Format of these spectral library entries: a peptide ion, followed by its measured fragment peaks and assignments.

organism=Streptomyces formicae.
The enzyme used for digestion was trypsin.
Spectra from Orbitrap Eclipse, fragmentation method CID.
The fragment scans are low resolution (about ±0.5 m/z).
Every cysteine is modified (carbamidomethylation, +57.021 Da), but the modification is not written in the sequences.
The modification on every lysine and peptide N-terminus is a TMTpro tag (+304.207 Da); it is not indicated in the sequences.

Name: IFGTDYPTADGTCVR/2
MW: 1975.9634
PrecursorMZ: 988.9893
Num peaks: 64
305.25 3
390.29 9 a1
418.30 21 b1
565.30 13 b2
592.34 81 y5
593.37 5 y5+i
622.31 4 b3
707.25 3 y6
723.34 6 b4
778.24 4 y7
837.49 3
838.43 88 b5
839.35 11 b5+i
842.74 3
932.35 4
936.53 3
943.48 8
944.19 5
953.76 4
954.15 4
956.95 4
958.40 9 y9-H2O
962.50 4
963.01 11
964.45 3
966.94 8
967.77 4
968.64 4
970.99 7
971.58 3
973.53 6 a6
976.36 31 y9
977.28 8 y9+i
979.84 5 parent-H2O^2
1001.45 19 b6
1078.47 4
1121.47 4 y10-H2O
1139.45 100 y10
1140.46 19 y10+i
1199.64 5 b8
1254.50 13 y11
1270.59 6 b9
1355.53 10 y12
1367.63 4 b10-H2O
1385.64 79 b10
1386.60 16 b10+i
1412.57 22 y13
1413.56 5 y13+i
1541.48 3
1559.64 67 y14
1560.63 17 y14+i
1672.79 4
1747.79 5
1802.69 4 b14
1803.78 4 b14+i
1815.59 3
1816.71 21
1817.74 10
1818.70 7
1819.77 18
1820.83 17
1821.74 19
1822.78 16
1823.86 3
Posterior probability: 0.99

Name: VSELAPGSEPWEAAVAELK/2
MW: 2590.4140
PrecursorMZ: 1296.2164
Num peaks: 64
404.23 5 b1
451.30 7 y1
491.28 3 b2
564.40 8 y2
592.35 2 a3
602.35 2 b3-H2O
620.31 16 b3
693.41 7 y3
705.32 2
733.47 30 b4
734.39 5 b4+i
764.55 19 y4
765.47 3 y4+i
776.42 2 a5
803.51 3
804.51 71 b5
805.47 14 b5+i
863.54 10 y5
894.43 3 y14^2
934.54 8 y6
935.67 2 y6+i
958.51 2 b7
1005.62 11 y7
1006.35 2
1024.44 4
1045.58 6 b8
1095.45 3
1134.65 6 y8
1144.46 2
1156.50 5 b9-H2O
1174.59 31 b9
1175.55 11 b9+i
1182.01 2
1224.50 3
1278.10 2
1278.60 2
1337.57 3
1417.79 42 y10
1418.76 19 y10+i
1457.71 3 b11
1546.84 7 y11
1547.82 3 y11+i
1586.79 6 b12
1587.78 4 b12+i
1633.81 5 y12
1634.77 2 y12+i
1657.75 6 b13
1690.83 6 y13
1728.85 8 b14
1729.78 5 b14+i
1769.85 5 y14-H2O
1770.91 3
1786.88 3
1787.90 100 y14
1788.85 53 y14+i
1789.88 4
1827.86 16 b15
1828.88 8 b15+i
1858.92 18 y15
1859.94 11 y15+i
1898.85 7 b16
1899.87 4 b16+i
1972.01 5 y16
1972.83 3 y16+i
Posterior probability: 0.99

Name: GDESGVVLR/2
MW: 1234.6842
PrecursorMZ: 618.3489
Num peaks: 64
270.98 10
273.31 4
362.07 4 b1
375.85 6
380.29 5 y7^2
425.25 14
471.18 16
477.30 63 b2
486.40 5 y4
489.75 5
490.28 15
497.24 31
519.42 5
543.24 5 y5
560.72 7
565.56 5
582.18 5
590.48 4
600.23 5
601.39 4
603.34 12
606.20 20 b3
606.67 9
609.34 56 parent-H2O^2
630.45 28 y6
631.21 4
640.46 6
693.29 7 b4
717.56 7
746.47 11
747.25 6
750.32 16 b5
759.38 59 y7
759.71 18
760.35 16
849.22 16
849.53 19 b6
860.45 10
874.33 9 y8
931.42 6
948.49 29 b7
1003.52 8
1004.60 8
1006.53 18
1057.57 6
1060.68 6
1061.56 87 b8
1062.15 13
1062.53 5
1063.49 14
1074.52 50
1075.55 92
1076.35 13
1076.72 5
1077.55 31
1077.90 6
1078.49 92
1079.51 62
1080.56 100
1081.54 47
1105.38 6
1106.41 6
1109.60 5
1120.68 6
Posterior probability: 0.99